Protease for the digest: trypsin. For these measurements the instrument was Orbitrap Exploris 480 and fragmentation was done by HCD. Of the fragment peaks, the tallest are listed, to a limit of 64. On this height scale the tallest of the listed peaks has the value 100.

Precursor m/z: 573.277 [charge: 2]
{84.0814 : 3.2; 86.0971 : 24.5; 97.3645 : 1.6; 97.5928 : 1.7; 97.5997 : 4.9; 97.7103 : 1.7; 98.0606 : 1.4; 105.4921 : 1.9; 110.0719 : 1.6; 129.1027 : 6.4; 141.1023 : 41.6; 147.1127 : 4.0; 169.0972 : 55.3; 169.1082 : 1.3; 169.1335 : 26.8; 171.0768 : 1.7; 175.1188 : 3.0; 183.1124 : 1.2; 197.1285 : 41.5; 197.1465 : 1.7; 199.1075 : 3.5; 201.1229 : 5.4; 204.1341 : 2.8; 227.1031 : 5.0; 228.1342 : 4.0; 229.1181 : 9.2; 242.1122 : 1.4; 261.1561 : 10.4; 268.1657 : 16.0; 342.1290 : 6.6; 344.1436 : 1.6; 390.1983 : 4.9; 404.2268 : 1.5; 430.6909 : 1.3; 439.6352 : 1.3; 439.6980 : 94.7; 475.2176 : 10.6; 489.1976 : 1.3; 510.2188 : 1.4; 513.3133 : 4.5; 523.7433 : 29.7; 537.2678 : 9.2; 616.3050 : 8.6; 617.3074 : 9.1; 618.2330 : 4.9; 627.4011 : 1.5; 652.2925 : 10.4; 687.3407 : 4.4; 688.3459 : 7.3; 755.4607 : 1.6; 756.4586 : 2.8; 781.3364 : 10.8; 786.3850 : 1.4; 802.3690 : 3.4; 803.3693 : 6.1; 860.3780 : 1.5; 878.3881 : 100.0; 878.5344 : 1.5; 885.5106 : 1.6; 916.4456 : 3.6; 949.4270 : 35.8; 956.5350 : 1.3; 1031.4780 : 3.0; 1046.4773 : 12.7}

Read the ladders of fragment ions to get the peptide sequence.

Precursor (2+) at m/z 573.277: neutral mass 1144.539 Da.

y series, read from the C-terminus, starting from water plus a proton (19.018):
y1 147.1127: +128.0949 = K
y2 204.1341: +57.0214 = G
y3 261.1561: +57.0220 = G
y4 390.1983: +129.0422 = E
y5 537.2678: +147.0695 = F
y6 652.2925: +115.0247 = D
y7 781.3364: +129.0439 = E
y8 878.3881: +97.0517 = P
y9 949.4270: +71.0389 = A
y10 1046.4773: +97.0503 = P
Taking the last y ion from MH+ leaves 99.07 = V

b-ion series, N-terminus onward, starting at 1.007 (a proton):
b2 197.1285: +196.1212 = a gap that may be P + V (this step gives no order)
b3 268.1657: +71.0372 = A

Matched to VPAPEDFEGGK, 1144.540 Da calc.

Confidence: 0.99
Ion assignments: 147.1127 = y1, 204.1341 = y2, 261.1561 = y3, 390.1983 = y4, 537.2678 = y5, 652.2925 = y6, 781.3364 = y7, 878.3881 = y8, 439.6980 = y8^2, 949.4270 = y9, 475.2176 = y9^2, 1046.4773 = y10, 523.7433 = y10^2, 197.1285 = b2, 268.1657 = b3, 129.1027 = y1-H2O, 860.3780 = y8-H2O, 430.6909 = y8-H2O^2, 169.1335 = a2, 141.1023 = int PA-CO, 169.0972 = int PA, 199.1075 = int PE-CO, 227.1031 = int PE, 342.1290 = int PED, 489.1976 = int PEDF, 510.2188 = int PAPED, 84.0814 = immonium K-NH3
Another precursor seems to contribute: LDLDAPDTQR (2+, m/z 572.29): 175.1188 = y1, 229.1181 = b2, 404.2268 = y3, 616.3050 = y5, 687.3407 = y6, 802.3690 = y7